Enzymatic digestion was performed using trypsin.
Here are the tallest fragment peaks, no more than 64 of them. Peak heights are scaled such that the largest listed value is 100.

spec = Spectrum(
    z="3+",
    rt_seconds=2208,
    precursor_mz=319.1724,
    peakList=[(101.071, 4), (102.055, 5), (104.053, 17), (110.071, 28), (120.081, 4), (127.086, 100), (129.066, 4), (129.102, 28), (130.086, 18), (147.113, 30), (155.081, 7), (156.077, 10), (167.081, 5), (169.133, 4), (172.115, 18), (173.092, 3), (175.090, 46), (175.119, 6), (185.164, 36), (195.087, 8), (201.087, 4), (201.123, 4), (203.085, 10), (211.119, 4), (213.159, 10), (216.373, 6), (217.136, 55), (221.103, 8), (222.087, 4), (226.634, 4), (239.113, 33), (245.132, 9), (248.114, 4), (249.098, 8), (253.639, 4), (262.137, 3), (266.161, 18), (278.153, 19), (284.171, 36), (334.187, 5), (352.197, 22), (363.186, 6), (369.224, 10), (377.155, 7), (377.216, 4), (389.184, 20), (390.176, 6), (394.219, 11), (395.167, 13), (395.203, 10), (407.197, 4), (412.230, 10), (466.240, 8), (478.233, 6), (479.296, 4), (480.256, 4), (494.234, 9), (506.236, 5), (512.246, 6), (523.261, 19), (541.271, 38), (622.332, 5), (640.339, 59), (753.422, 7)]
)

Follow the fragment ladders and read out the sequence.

Precursor m/z 319.1724, charge 3+, neutral mass 954.495 Da.

y-ion ladder, read starting at the C-terminus, from H2O plus a proton (19.018):
y1 147.113: +128.095 = K
y2 284.171: +137.058 = H
y3 412.230: +128.059 = Q
y4 541.271: +129.041 = E
y5 640.339: +99.068 = V
y6 753.422: +113.083 = L/I
From the last y ion to the intact peptide (MH+): 202.08 = maybe A + M, or T + T; order not shown

Combined: {202.08}LVEQHK. These steps give only the mass of each gap. Any L could be I.

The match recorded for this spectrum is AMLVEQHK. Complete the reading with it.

202.08 = AM (calculated 202.078)
Peptide mass: 954.496 Da (calculated).

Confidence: confident
Explained peaks: 640.339 is y5, 175.090 is a2, 541.271 is y4, 284.171 is y2, 147.113 is y1, 110.071 is Imm-H, 129.102 is y1-H2O, 523.261 is y4-H2O, 130.086 is y1-NH3, 266.161 is y2-H2O, 104.053 is Imm-M, 395.167 is internal-EQH, 394.219 is y3-H2O, 395.203 is y3-NH3, 412.230 is y3, 203.085 is b2, 494.234 is internal-VEQH, 377.155 is internal-EQH-H2O, 753.422 is y6, 622.332 is y5-H2O, 102.055 is Imm-E, 101.071 is Imm-Q, 377.216 is y6^2, 262.137 is y4-H2O^2